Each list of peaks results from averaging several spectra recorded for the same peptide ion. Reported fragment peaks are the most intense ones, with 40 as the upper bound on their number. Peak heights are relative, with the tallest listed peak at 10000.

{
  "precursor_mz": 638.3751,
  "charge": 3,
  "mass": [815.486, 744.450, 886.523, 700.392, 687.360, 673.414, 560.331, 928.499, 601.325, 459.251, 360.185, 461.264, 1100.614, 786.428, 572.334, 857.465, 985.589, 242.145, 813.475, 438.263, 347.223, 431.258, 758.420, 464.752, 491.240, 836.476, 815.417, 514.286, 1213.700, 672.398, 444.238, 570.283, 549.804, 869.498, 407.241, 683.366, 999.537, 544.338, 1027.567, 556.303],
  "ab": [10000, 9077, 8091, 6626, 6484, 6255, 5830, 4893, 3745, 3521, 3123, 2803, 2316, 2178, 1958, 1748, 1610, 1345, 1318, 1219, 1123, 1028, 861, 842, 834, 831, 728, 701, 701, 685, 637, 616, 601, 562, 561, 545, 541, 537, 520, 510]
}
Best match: IQPVYVIDVAAAIVNSLK
Confidence: confident, 99%
Mods: none
Elemental formula: C89H149N21O25
Bonds covered: 13 of 17
Matched peaks: 242.145 (b2); 347.223 (y3); 360.185 (int(PVY)); 438.263 (b4); 444.238 (y4-NH3); 459.251 (int(PVYV)); 461.264 (y4); 491.240 (int(YVID)); 560.331 (y5); 572.334 (int(PVYVI)); 601.325 (b5); 672.398 (a6); 673.414 (y6); 683.366 (b6-NH3); 687.360 (int(PVYVID)); 700.392 (b6); 744.450 (y7); 813.475 (b7); 815.486 (y8); 836.476 (y16^2+); 869.498 (y9-NH3); 886.523 (y9); 928.499 (b8); 985.589 (y10); 1027.567 (b9); 1100.614 (y11); 1213.700 (y12)

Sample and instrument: The analysed material came from Zea mays. How were the ions fragmented? By CID.